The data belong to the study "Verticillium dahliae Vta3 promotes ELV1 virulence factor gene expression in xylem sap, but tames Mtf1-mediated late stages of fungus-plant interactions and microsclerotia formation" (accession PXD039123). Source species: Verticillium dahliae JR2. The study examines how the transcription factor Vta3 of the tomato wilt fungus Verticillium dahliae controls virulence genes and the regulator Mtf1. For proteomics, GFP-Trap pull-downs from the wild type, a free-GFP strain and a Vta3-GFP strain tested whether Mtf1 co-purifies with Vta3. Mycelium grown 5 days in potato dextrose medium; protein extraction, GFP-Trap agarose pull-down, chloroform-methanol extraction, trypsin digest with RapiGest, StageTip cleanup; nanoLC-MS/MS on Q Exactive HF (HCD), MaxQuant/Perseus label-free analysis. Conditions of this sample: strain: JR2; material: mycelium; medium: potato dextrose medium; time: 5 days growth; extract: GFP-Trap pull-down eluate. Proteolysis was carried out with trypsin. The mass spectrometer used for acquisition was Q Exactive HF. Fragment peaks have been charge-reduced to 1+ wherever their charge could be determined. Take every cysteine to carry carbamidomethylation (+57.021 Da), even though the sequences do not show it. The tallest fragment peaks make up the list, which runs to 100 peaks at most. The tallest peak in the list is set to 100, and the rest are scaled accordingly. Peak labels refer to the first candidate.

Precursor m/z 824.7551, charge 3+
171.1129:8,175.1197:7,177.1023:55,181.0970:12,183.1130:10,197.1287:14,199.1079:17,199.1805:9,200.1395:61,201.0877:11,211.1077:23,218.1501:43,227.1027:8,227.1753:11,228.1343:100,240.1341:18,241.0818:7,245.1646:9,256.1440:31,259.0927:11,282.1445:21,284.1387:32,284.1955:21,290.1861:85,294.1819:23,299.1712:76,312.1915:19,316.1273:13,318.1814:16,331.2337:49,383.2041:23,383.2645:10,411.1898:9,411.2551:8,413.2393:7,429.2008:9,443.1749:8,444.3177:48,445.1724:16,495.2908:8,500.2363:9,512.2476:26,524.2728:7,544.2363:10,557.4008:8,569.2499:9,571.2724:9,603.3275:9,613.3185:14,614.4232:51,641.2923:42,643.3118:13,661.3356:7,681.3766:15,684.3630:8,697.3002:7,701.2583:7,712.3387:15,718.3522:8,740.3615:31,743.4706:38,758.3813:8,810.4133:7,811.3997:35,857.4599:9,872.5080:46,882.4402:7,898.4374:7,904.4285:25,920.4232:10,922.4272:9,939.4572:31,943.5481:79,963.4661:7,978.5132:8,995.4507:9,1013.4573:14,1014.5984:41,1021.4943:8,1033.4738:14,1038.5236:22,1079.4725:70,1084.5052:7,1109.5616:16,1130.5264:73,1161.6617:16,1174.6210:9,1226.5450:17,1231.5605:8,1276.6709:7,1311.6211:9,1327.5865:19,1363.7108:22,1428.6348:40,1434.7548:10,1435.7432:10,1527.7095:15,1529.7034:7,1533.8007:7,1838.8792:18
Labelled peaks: 218.1501 = y2; 331.2337 = y3; 444.3177 = y4; 557.4008 = y5; 614.4232 = y6; 743.4706 = y7; 872.5080 = y8; 943.5481 = y9; 1276.6709 = y12; 1363.7108 = y13; 1434.7548 = y14; 228.1343 = b2; 299.1712 = b3; 495.2908 = b5; 681.3766 = b6; 810.4133 = b7; 939.4572 = b8; 1038.5236 = b9; 1109.5616 = b10; 1311.6211 = b12; 211.1077 = b2-NH3; 282.1445 = b3-NH3; 922.4272 = b8-NH3; 1021.4943 = b9-NH3; 200.1395 = a2; 171.1129 = int. VA; 197.1287 = int. PV; 199.1805 = int. II-CO; 201.0877 = int. AE; 227.1753 = int. II; 241.0818 = int. EE-H2O; 259.0927 = int. EE; 284.1955 = int. GII; 316.1273 = int. WE; 413.2393 = int. EGII; 429.2008 = int. EEVA; 445.1724 = int. WEE; 512.2476 = int. PVWE; 544.2363 = int. VWEE; 641.2923 = int. PVWEE; 740.3615 = int. PVWEEV
Peptide call: NLAPVWEEVASDFAAEEGIIIAK
Probability: 90%
Modifications: none
Theoretical neutral mass: 2471.2584 Da
Matched intensity: 51%
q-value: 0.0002
Measured neutral mass: 2471.243 Da
Residues whose order the peaks leave open: N1-L2, P4-V5, F13-A14, A22-K23